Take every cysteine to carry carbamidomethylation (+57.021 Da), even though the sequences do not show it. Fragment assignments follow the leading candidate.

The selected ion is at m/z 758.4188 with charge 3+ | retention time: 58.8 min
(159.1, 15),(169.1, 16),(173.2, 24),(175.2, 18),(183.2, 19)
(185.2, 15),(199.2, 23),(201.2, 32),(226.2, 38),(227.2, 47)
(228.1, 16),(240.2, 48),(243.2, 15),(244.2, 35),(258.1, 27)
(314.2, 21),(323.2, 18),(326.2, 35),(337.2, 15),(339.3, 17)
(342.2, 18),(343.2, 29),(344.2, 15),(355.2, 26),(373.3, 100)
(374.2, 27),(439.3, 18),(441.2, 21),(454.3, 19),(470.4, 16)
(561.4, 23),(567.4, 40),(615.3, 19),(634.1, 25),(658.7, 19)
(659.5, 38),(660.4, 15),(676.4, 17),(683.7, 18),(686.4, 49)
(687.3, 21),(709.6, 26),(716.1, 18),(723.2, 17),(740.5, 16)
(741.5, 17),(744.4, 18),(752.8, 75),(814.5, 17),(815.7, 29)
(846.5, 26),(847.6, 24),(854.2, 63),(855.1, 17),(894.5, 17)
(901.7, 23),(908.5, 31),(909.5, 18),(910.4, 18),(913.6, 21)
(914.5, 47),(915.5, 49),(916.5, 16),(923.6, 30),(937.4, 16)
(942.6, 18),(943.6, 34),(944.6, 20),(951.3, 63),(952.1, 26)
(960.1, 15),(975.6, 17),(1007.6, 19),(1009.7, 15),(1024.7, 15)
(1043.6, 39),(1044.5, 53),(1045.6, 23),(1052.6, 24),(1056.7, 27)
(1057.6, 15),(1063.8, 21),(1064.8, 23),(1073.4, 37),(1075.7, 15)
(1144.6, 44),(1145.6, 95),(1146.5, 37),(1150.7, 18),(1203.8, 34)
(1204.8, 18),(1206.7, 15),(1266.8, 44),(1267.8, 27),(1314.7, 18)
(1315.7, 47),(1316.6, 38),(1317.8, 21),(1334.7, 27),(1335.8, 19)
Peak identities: 373.3 [y3 +PEK], 1266.8 [y11], 634.1 [y11²⁺], 854.2 [y15²⁺], 910.4 [y16²⁺ +L], 960.1 [y17²⁺ +V], 1024.7 [y18²⁺ +E], 1073.4 [y19²⁺ +P], 226.2 [b2 +KP], 355.2 [b3 +E], 454.3 [b4 +V], 567.4 [b5 +L], 908.5 [b8 +PDE], 1007.6 [b9 +V], 709.6 [b13²⁺], 951.3 [b17²⁺], 337.2 [b3-H2O], 683.7 [y12²⁺ or y18³⁺], 901.7 [b16²⁺ or y16-H2O²⁺], 752.8 [p-H2O³⁺], 374.2 [y3 M+1], 909.5 [b8 M+1], 1267.8 [y11 M+1]
Candidates:
  KPEVLPDEVPEALREVVPEK, probability 0.99
Modifications: none
Formula: C102H169N25O33
Calculated monoisotopic mass: 2272.2315 Da
Source protein: Isoform 12 of Titin (TTN, Q8WZ42-12)
Location: 12060-12079
Neutral mass: 2272.235 Da
Residues whose order the peaks leave open: P6-E8, P10-L13, R14-V17, P18-K20

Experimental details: Organism of origin: Homo sapiens. Recorded for this sample: material: skeletal muscle biopsy; clinical group: healthy (no neuromuscular disorder); extract: whole tissue protein lysate, tryptic digest. The protein sample was treated with trypsin for digestion. Data were collected with HCD fragmentation on Orbitrap Fusion Lumos. Expect fragment mass errors of up to 0.5 m/z.